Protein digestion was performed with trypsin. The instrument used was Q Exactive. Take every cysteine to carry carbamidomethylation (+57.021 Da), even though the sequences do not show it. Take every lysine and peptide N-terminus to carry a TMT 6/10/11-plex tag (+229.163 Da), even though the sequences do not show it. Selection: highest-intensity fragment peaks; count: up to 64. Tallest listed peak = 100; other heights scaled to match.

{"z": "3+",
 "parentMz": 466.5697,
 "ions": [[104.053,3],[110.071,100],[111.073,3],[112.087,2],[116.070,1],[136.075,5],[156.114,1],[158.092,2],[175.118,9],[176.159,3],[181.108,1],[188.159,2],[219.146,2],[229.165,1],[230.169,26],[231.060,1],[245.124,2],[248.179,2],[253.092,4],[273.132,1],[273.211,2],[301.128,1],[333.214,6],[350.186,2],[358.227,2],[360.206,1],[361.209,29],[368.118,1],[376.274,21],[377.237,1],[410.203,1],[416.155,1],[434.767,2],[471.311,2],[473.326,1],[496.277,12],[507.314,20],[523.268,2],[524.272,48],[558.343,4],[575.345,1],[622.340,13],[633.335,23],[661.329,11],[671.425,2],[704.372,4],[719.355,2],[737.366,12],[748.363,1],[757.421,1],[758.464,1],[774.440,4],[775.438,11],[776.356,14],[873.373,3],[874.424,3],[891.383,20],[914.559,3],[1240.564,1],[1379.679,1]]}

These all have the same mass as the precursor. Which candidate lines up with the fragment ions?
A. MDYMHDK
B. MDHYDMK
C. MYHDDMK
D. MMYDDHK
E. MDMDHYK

Option C. b and y ions matched to peaks: 2 for A, 6 for B, 10 for C, 2 for D and 2 for E.

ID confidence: confident, 99%
Matched peaks:
- 110.07: imm. H
- 524.27: b(2)
- 361.21: b(1)
- 230.17: whole tag
- 633.34: a(3)
- 376.27: y(1)
- 507.31: y(2)
- 891.38: b(5)
- 776.36: b(4)
- 622.34: y(3)
- 737.37: y(4)
- 496.28: a(2)
- 661.33: b(3)
- 333.21: a(1)
- 136.08: imm. Y
- 253.09: int. HD
- 111.07: imm. H 13C
- 873.37: b(5)-18
- 874.42: y(5)
- 104.05: imm. M
- 719.36: y(4)-18
- 231.06: int. DD
- 368.12: int. HDD
- 748.36: a(4)
- 301.13: int. YH
- 273.13: int. YH-28
- 416.16: int. YHD